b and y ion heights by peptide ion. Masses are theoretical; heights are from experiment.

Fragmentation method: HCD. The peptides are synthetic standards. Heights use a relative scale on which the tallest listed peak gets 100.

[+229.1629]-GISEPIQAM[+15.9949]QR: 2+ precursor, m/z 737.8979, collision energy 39
175.119 60 y1
287.192 71 b1
303.178 30 y2
400.276 47 b2
430.226 2 y7^2
487.308 32 b3
521.250 2 y4
616.350 100 b4
649.309 1 y5
713.403 18 b5
826.487 27 b6
859.445 4 y7
954.546 17 b7
1025.583 9 b8
1075.520 2 y9

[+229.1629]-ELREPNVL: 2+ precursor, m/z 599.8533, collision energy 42
132.102 17 y1
231.170 23 y2
359.213 69 b1
379.224 50 b4^2
427.750 12 b5^2
442.266 29 y4
472.297 60 b2
484.772 100 b6^2
534.306 23 b7^2
571.309 8 y5
628.398 10 b3
727.410 25 y6
840.494 69 y7
854.493 6 b5
968.536 23 b6

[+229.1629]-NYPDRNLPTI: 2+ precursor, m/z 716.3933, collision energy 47
132.102 4 y1
233.150 22 y2
330.202 19 y3
344.213 100 b1
438.232 24 b5^2
443.286 2 y4
495.254 10 b6^2
507.276 79 b2
604.329 3 b3
713.430 14 y6
719.356 32 b4
875.457 2 b5
925.510 6 y8
989.500 2 b6
1088.573 2 y9

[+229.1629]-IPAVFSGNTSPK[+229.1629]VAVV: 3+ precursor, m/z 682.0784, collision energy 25
217.155 14 y2
343.254 28 b1
421.289 21 y6^2
464.805 12 y7^2
511.344 10 b3
610.413 57 b4
757.481 43 b5
829.488 10 b12^2
841.571 100 y6
844.513 18 b6
879.022 19 b13^2
901.534 20 b7
914.540 32 b14^2
928.603 44 y7
1015.577 16 b8
1143.693 11 y9
1203.657 12 b10

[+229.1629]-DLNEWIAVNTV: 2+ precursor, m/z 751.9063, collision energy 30
118.086 3 y1
219.134 19 y2
333.177 16 y3
345.197 6 b1
572.324 7 b3
701.367 44 b4
887.446 94 b5
1000.530 79 b6
1071.567 100 b7
1170.636 56 b8
1284.679 12 b9

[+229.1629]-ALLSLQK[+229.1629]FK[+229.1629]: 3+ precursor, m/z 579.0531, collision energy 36
301.207 91 b1
376.276 60 y1
414.291 92 b2
440.805 28 y3^2
504.834 41 y4^2
523.344 77 y2
527.375 74 b3
561.376 33 y5^2
604.892 89 y6^2
606.908 55 b7^2
614.407 58 b4
661.434 91 y7^2
680.442 30 b8^2
717.976 100 y8^2
727.492 30 b5
855.550 30 b6
880.602 26 y3
1008.661 18 y4
1121.745 12 y5
1208.777 22 y6
1212.808 3 b7
1321.861 4 y7

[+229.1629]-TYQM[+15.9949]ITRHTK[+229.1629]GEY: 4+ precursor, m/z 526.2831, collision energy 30
182.081 38 y1
331.218 17 b1
426.227 4 b8^3
445.252 8 y9^3
459.910 4 b9^3
494.281 62 b2
560.309 12 y7^2
570.308 4 b7^2
578.996 17 b10^3
598.003 8 b11^3
610.833 100 y8^2
622.340 46 b3
638.837 8 b8^2
641.017 33 b12^3
667.375 79 y9^2
725.403 8 y4
740.893 33 y10^2
769.375 12 b4
826.451 4 y5

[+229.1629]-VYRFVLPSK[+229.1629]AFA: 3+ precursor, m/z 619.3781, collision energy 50
237.123 11 y2
324.705 80 b3^2
329.239 100 b1
398.239 23 b4^2
447.774 13 b5^2
492.302 47 b2
504.316 9 b6^2
552.842 9 b7^2
604.866 7 y9^2
648.403 10 b3
665.418 9 y4
752.450 20 y5
795.471 6 b4
849.503 40 y6
894.540 10 b5
962.587 6 y7
1007.624 7 b6
1191.709 9 b8
1208.724 26 y9

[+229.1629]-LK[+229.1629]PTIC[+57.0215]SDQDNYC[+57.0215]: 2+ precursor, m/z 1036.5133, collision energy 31
179.048 15 y1
342.112 19 y2
343.254 13 b1
456.155 3 y3
571.182 2 y4
586.367 10 b6^2
629.883 4 b7^2
687.397 60 b8^2
699.240 4 y5
700.512 39 b2
751.426 20 b9^2
808.940 89 b10^2
865.961 100 b11^2
898.613 5 b4
947.493 47 b12^2
1011.697 13 b5
1171.727 5 b6
1258.759 2 b7
1372.514 3 y11
1373.786 6 b8
1501.845 2 b9
1616.872 2 b10

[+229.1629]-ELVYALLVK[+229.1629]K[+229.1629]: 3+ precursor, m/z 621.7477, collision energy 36
359.213 100 b1
367.270 22 y2^2
376.276 78 y1
416.805 39 y3^2
472.297 73 b2
473.347 46 y4^2
529.889 33 y5^2
565.407 42 y6^2
571.365 92 b3
646.939 94 y7^2
696.473 49 y8^2
733.534 44 y2
734.429 35 b4
744.484 28 b9^2
753.015 48 y9^2
805.466 56 b5
832.602 36 y3
918.550 33 b6
945.686 21 y4
1031.634 13 b7
1058.770 8 y5
1129.807 6 y6
1130.702 8 b8
1292.871 5 y7